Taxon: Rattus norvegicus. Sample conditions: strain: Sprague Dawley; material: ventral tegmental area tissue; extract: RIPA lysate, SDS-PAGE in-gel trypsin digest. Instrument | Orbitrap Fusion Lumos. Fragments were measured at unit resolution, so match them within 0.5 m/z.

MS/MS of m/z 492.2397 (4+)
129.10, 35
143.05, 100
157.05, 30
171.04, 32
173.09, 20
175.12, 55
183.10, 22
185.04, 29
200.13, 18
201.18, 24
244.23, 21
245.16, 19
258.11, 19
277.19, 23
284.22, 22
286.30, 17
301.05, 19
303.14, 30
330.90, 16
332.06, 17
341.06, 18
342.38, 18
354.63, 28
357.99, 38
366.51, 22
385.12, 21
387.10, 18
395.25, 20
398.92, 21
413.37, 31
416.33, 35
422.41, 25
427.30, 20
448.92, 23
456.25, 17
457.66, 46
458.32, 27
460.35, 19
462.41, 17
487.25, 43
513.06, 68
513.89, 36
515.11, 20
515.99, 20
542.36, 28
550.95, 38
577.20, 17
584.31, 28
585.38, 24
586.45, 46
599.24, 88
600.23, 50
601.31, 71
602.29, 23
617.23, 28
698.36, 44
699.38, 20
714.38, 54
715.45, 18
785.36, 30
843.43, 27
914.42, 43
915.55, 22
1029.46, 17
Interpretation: M(+15.99)KEEM(+15.99)DGAQAELNALKR
Estimated probability: 99%
PTMs: oxidation on M1 and oxidation on M5
Formula: C79H136N24O30S2
Precursor error: +0.1 ppm
Share of listed intensity explained: 33%
Bonds covered: 10 of 16
Source protein: Tumor susceptibility gene 101 protein (Tsg101, Q6IRE4)
Residues: 243-259
Taxon: Rattus norvegicus
Residues whose order the peaks leave open: M1-M5, D6-G7, A8-Q9
Peak identities:
mz,ion
157.05,y1-H2O
175.12,y1
244.23,y4++
258.11,b2-H2O
303.14,y2
341.06,b5++
387.10,b3-H2O
416.33,y3
422.41,y7++
427.30,b7++
457.66,y8++
487.25,y4
584.31,y5-NH3
601.31,y5
602.29,y5 13C
714.38,y6
715.45,y6 13C
843.43,y7
914.42,y8
915.55,y8 13C